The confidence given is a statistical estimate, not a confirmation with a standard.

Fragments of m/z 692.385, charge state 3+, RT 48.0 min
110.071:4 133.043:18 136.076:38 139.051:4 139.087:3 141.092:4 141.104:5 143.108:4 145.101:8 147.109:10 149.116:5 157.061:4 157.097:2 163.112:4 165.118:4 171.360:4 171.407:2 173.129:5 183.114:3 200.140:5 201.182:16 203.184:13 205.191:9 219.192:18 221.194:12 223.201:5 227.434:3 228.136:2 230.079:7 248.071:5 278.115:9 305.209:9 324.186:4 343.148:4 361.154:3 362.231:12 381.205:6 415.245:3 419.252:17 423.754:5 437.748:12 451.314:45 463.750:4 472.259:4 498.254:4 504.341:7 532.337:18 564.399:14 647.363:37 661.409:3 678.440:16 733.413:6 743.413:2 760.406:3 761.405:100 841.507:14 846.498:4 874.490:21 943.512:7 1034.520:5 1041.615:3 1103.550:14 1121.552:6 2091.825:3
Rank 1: (+304.21)-GGLDNIC(+57.02)SIYNLK(+304.21) (confidence 99%)
PTMs: an iTRAQ 8-plex tag on the N-terminus, carbamidomethylation on C7 and an iTRAQ 8-plex tag on K13; Matched intensity: 63%; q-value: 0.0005; Neutral mass: 2074.133 Da; Peptide ends: one end was not made by the enzyme
Fragment ions: 133.04 [immonium C(cam)], 136.08 [immonium Y], 305.21 [cleaved tag], 361.15 [int(IC(+57.02)S)], 362.23 [b1], 419.25 [b2], 451.31 [y1], 504.34 [a3], 532.34 [b3], 564.40 [y2], 647.36 [b4], 661.41 [y3-NH3], 678.44 [y3], 733.41 [a5], 761.41 [b5], 841.51 [y4], 846.50 [a6], 874.49 [b6], 1034.52 [b7], 1041.62 [y6], 1103.55 [b8-H2O], 1121.55 [b8]

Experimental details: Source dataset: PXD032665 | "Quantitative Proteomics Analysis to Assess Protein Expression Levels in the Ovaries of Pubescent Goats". Material from Capra hircus was analysed. Sample details: strain: Anhui white goat; material: ovary; itraq mix: prepubertal and pubertal ovaries. The proteins had been digested by trypsin. The data come from Q Exactive HF.